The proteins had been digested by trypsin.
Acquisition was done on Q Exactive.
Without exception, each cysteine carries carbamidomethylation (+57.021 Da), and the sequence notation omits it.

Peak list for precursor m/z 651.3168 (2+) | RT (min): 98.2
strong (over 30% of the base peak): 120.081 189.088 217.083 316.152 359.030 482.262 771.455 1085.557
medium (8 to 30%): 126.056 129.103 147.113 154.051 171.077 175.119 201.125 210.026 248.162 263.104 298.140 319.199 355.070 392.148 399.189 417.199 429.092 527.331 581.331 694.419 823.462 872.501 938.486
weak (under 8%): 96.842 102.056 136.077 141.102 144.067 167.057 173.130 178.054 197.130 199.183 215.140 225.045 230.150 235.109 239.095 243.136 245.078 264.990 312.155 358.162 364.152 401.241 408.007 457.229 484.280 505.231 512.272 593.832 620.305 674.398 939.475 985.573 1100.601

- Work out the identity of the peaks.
  147.113 y1
248.162 y2
319.199 y3
482.262 y4
581.331 y5
694.419 y6
823.462 y7
938.486 y8
1085.557 y9
217.083 b2
364.152 b3
129.103 y1-H2O
230.150 y2-H2O
189.088 a2
215.140 internal EL-CO
235.109 internal YA
243.136 internal EL
245.078 internal DE
263.104 internal FD
358.162 internal DEL
392.148 internal EFD
457.229 internal DELV
505.231 internal FDEL
102.056 immonium E
120.081 immonium F
136.077 immonium Y

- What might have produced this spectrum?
  SEFDELVYATK
Estimated probability: 0.99

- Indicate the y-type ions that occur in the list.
  y1, y2, y3, y4, y5, y6, y7, y8 and y9.

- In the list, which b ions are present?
  b2 and b3.

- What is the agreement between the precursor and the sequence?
  The error is +0.3 ppm, given a calculated m/z of 651.3166.

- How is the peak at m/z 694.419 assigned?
  m/z 694.419 represents y6, namely the last 6 residues (LVYATK), charge 1+.